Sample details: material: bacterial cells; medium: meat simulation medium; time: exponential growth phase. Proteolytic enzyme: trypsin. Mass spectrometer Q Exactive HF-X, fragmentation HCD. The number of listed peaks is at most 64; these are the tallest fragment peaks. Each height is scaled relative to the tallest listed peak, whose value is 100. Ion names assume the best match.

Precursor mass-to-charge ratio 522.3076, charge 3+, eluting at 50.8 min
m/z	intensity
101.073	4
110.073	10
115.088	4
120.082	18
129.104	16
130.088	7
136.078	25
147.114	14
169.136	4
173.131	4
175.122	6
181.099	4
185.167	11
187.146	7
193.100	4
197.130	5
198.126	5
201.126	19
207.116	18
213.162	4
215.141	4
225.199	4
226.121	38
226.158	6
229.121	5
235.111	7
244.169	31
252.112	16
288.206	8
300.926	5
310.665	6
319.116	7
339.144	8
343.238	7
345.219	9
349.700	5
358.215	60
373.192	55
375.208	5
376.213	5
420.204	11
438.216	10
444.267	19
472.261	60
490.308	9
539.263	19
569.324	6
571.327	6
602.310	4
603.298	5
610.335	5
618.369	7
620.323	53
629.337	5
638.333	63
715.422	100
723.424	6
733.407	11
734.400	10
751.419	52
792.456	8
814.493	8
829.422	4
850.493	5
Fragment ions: 147.114 (y1) | 244.169 (y2) | 343.238 (y3) | 490.308 (y4) | 618.369 (y5) | 715.422 (y6) | 358.215 (y6^2) | 814.493 (y7) | 252.112 (b2) | 339.144 (b3) | 438.216 (b4) | 539.263 (b5) | 638.333 (b6) | 751.419 (b7) | 376.213 (b7^2) | 850.493 (b8) | 129.104 (y1-H2O) | 130.088 (y1-NH3) | 226.158 (y2-H2O) | 349.700 (y6-NH3^2) | 420.204 (b4-H2O) | 620.323 (b6-H2O) | 310.665 (b6-H2O^2) | 733.407 (b7-H2O) | 610.335 (a6) | 723.424 (a7) | 169.136 (internal VP-CO) | 173.131 (internal VT-CO) | 185.167 (internal VL-CO) | 197.130 (internal VP) | 198.126 (internal PQ-CO) | 201.126 (internal VT) | 213.162 (internal VL) | 226.121 (internal PQ) | 373.192 (internal PQF) | 375.208 (internal QFV) | 472.261 (internal VPQF) | 101.073 (imm(Q)) | 110.073 (imm(H)) | 120.082 (imm(F))
Peptide matches:
1. NHSVTVLVPQFVPK 99%
Precursor error: +15.1 ppm
Cleavages seen: 12 of 13
Measured neutral mass: 1563.901 Da
Order not shown by the fragments: N1-H2